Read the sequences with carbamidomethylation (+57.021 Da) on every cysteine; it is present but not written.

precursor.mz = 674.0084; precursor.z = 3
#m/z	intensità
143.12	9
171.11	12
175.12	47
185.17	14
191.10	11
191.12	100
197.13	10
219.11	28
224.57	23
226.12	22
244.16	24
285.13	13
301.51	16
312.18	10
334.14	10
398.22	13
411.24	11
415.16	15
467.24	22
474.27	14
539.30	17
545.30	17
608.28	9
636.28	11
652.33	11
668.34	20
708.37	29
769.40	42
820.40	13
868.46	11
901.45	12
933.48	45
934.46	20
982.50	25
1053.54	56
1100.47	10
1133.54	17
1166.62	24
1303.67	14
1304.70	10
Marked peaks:
- 191.12: a2+
- 1053.54: y9+
- 175.12: y1+
- 769.40: y6+
- 219.11: b2+
- 982.50: y8+
- 1166.62: y10+
- 668.34: y5+
- 539.30: y4+
- 1303.67: y11+
- 285.13: int. FH
- 398.22: int. FHL
- 901.45: y15++
- 411.24: y3+
- 868.46: y7+
- 312.18: y2+
Assignment: AFSTYFHLANVTEQVHR (prob. 99%)
Share of listed intensity explained: 53%
Bonds covered: 12 of 16
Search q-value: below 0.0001
Species: Streptomyces peucetius
Observed mass: 2019.003 Da
Residues the ladder does not order: A1-F2, S3-F6

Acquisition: Sample from Streptomyces peucetius subsp. caesius. The sample was digested using trypsin. Spectra were acquired by HCD fragmentation; the instrument was Q Exactive HF.